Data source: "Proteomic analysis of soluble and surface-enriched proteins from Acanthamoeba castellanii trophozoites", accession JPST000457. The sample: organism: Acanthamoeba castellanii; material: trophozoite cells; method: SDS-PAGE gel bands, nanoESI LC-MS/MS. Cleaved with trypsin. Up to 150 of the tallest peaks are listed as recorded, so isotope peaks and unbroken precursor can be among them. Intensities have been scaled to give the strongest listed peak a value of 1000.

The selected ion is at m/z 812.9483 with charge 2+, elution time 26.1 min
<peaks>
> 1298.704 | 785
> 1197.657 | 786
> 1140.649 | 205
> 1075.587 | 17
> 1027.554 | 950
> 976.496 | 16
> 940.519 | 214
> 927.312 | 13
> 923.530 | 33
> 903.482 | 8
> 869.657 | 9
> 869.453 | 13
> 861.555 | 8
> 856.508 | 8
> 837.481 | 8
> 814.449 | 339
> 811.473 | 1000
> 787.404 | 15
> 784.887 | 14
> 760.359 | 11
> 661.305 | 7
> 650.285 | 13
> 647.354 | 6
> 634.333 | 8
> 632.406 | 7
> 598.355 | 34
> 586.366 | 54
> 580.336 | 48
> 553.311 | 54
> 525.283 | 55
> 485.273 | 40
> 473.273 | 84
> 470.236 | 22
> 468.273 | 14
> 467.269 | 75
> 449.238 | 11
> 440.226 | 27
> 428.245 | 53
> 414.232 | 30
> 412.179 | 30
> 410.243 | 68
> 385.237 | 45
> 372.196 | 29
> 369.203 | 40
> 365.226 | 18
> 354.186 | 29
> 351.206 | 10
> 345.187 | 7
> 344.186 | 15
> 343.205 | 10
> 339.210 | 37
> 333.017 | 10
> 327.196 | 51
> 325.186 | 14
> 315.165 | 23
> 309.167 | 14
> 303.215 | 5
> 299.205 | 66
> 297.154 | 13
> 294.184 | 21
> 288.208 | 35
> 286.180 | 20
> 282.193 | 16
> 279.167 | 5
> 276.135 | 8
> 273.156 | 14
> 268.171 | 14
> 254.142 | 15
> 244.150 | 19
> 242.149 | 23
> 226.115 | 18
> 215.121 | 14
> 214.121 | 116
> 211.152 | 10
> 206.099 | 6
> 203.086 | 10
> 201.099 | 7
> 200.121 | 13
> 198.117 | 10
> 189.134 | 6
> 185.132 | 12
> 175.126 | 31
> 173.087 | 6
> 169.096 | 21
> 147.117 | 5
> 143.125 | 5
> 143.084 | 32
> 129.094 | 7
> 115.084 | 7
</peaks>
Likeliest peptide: AAALTGLSEPQIANIR, very high, 99%
Modified residues: none
Formula: C70H121N21O23
Mass error: -7.6 ppm
Intensity explained: 62%
Backbone bonds with an ion: 10 of 15
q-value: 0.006
Observed mass: 1623.882 Da
Fragment annotation: 288.208 (y2), 473.273 (y4), 586.366 (y5), 940.519 (y8), 1027.554 (y9), 1140.649 (y10), 1197.657 (y11), 1298.704 (y12), 143.084 (b2), 214.121 (b3), 327.196 (b4), 428.245 (b5), 485.273 (b6), 598.355 (b7), 923.530 (y8-NH3), 410.243 (b5-H2O), 467.269 (b6-H2O), 580.336 (b7-H2O), 115.084 (a2), 299.205 (a4), 185.132 (int(AL)), 226.115 (int(PQ)), 242.149 (int(QI)), 286.180 (int(ALT)), 215.121 (b3 isotope), 468.273 (b6-H2O isotope)